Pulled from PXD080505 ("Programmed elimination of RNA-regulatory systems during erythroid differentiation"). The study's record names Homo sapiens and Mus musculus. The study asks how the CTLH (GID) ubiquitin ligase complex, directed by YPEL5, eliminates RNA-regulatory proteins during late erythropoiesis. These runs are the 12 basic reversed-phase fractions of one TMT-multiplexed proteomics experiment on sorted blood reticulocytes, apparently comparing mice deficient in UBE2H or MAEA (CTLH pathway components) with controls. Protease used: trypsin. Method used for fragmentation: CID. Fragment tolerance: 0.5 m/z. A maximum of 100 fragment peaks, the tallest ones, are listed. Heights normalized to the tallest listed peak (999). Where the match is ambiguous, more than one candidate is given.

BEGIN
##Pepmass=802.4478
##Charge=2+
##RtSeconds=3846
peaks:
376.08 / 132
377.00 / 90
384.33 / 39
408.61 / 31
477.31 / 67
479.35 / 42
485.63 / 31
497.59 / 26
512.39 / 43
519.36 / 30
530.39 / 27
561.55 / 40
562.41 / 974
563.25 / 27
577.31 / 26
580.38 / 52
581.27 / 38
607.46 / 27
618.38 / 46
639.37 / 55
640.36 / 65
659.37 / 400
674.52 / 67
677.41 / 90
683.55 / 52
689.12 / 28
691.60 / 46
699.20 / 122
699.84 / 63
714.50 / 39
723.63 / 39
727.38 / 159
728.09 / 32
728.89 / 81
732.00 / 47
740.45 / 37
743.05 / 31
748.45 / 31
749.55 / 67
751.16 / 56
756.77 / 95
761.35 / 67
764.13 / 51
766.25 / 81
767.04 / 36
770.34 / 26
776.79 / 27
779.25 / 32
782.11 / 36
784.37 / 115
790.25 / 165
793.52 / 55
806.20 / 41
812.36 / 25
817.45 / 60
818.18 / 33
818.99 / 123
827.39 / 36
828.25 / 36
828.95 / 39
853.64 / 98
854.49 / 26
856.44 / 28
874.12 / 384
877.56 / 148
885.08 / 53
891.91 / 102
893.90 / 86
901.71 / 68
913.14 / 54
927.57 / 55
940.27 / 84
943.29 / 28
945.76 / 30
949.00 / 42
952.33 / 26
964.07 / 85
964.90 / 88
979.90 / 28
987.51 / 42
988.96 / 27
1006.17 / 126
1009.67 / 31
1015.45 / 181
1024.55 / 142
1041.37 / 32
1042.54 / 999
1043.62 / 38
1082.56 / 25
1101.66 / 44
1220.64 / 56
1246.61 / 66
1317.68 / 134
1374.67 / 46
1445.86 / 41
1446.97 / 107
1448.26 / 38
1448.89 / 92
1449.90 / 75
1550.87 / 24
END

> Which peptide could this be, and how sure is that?
[+229.1629]-GPPVFAEDWK[+229.1629] (confidence 99%)

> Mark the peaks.
1042.54 (b8), 562.41 (y2 or y7(2+)), 659.37 (y9(2+)), 727.38 (b5), 877.56 (y5), 1024.55 (y6), 1317.68 (y9), 677.41 (y3), 1220.64 (y8), 927.57 (b7), 580.38 (b4), 384.33 (b2), 1043.62 (b8 iso1)

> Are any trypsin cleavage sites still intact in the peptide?
None were missed.